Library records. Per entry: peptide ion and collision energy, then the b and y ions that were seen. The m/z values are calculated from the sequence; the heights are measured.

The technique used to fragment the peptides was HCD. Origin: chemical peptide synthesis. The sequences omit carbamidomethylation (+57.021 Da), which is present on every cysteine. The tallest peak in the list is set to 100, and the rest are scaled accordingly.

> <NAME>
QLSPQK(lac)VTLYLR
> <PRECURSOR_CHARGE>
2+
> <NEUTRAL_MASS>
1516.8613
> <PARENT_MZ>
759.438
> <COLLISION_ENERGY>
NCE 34
# MZ	RA	ion
175.119	18	y1
242.150	23	b2
288.203	7	y2
329.182	17	b3
426.235	18	b4
427.243	3	b7^2
451.266	14	y3
546.824	3	y8^2
554.293	2	b5
564.350	10	y4
595.351	44	y9^2
638.867	5	y10^2
665.398	42	y5
754.409	1	b6
764.466	43	y6
964.583	44	y7
1092.641	17	y8
1189.694	100	y9
1276.726	74	y10
1389.810	3	y11

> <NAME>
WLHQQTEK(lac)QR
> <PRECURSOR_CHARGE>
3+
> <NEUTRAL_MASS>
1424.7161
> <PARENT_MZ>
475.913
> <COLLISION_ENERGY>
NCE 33
# MZ	RA	ion
175.119	33	y1
219.118	3	b3^2
252.150	7	y3^2
283.148	17	b4^2
300.171	2	b2
303.178	42	y2
347.177	2	b5^2
437.230	21	b3
503.294	100	y3
563.784	28	y8^2
565.288	21	b4
620.326	10	y9^2
632.336	71	y4
693.347	5	b5
733.384	54	y5
794.394	2	b6
861.442	22	y6
923.437	4	b7
989.501	39	y7

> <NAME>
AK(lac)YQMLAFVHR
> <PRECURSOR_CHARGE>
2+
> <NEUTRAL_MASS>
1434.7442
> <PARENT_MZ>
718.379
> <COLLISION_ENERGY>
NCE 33
# MZ	RA	ion
175.119	100	y1
272.160	59	b2
312.178	14	y2
411.246	19	y3
435.224	16	b3
558.315	16	y4
629.352	35	y5
742.436	27	y6
873.476	32	y7
1001.535	25	y8
1164.598	30	y9

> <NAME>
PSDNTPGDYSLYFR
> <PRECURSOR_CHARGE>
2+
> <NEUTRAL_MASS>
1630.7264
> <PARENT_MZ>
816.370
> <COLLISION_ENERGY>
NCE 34
# MZ	RA	ion
175.119	100	y1
185.092	26	b2
300.119	28	b3
322.187	18	y2
414.162	28	b4
485.251	19	y3
848.430	25	y6
1117.531	48	y9

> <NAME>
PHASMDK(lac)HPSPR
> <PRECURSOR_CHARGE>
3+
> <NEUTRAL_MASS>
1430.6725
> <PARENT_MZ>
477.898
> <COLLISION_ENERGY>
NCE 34
# MZ	RA	ion
175.119	6	y1
228.632	5	y4^2
235.119	36	b2
272.172	6	y2
297.161	5	y5^2
306.156	2	b3
359.204	8	y3
393.188	1	b4
397.219	11	y6^2
454.733	3	y7^2
456.257	100	y4
520.253	3	y8^2
524.229	1	b5
563.769	6	y9^2
593.315	14	y5
599.288	8	y10^2
629.288	1	b11^2
639.255	6	b6
667.817	2	y11^2
793.432	6	y6
839.372	4	b7
908.458	6	y7
1039.499	3	y8
1126.531	5	y9
1197.568	2	y10

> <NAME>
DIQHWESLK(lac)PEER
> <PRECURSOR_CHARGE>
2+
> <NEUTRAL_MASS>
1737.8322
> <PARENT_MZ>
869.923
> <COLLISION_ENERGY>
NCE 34
# MZ	RA	ion
175.119	29	y1
229.118	11	b2
304.162	29	y2
357.177	12	b3
494.236	37	b4
530.257	59	y4
680.315	12	b5
691.839	22	y10^2
730.373	23	y5
809.358	10	b6
843.457	14	y6
896.390	6	b7
930.489	52	y7
1009.474	4	b8
1059.532	83	y8
1209.590	11	b9
1245.611	100	y9
1382.670	36	y10
1510.729	3	y11

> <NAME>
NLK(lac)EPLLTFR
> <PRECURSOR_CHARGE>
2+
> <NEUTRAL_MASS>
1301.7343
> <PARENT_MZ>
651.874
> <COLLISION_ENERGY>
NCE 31
# MZ	RA	ion
175.119	20	y1
228.134	23	b2
322.187	4	y2
373.732	7	y6^2
384.219	1	b6^2
423.235	13	y3
428.250	38	b3
536.319	8	y4
538.311	3	y8^2
557.293	3	b4
594.853	1	y9^2
649.403	3	y5
746.456	100	y6
767.430	2	b6
875.499	53	y7
880.514	1	b7
981.562	1	b8
1075.615	39	y8
1188.699	1	y9

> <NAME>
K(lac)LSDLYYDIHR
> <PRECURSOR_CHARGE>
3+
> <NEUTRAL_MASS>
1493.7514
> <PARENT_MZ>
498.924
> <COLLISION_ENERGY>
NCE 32
# MZ	RA	ion
156.593	4	y2^2
175.119	53	y1
201.123	11	b3^2
213.135	8	y3^2
270.648	7	y4^2
312.178	27	y2
314.207	26	b2
352.180	16	y5^2
401.239	14	b3
425.262	50	y3
433.711	9	y6^2
478.242	1	b7^2
490.253	11	y7^2
516.266	52	b4
540.289	84	y4
547.767	2	y8^2
591.283	8	y9^2
592.298	7	b9^2
629.350	24	b5
703.352	100	y5
792.414	4	b6
866.416	35	y6
979.500	12	y7
1070.504	1	b8
1094.526	2	y8
1181.559	4	y9

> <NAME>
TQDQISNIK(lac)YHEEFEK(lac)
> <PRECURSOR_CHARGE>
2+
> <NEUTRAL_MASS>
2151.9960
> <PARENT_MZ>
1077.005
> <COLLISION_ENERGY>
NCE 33
# MZ	RA	ion
110.071	15	Imm-H
219.134	47	y1
230.114	100	b2
345.140	51	b3
348.177	11	y2
473.199	45	b4
495.245	10	y3
586.283	12	b5
890.389	70	y6
1053.452	25	y7
1253.568	31	y8
1366.652	12	y9
1480.695	9	y10
1567.728	31	y11

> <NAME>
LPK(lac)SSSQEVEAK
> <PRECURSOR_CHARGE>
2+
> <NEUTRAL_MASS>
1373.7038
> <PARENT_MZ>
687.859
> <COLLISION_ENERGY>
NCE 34
# MZ	RA	ion
147.113	31	y1
211.144	6	b2
218.150	55	y2
347.193	15	y3
411.260	22	b3
446.261	11	y4
498.292	5	b4
575.304	5	y5
579.288	2	b10^2
582.791	5	y10^2
585.324	9	b5
631.317	100	y11^2
672.356	3	b6
703.362	2	y6
790.394	7	y7
800.415	3	b7
877.426	17	y8
929.457	11	b8
964.458	54	y9
1164.574	25	y10
1261.627	5	y11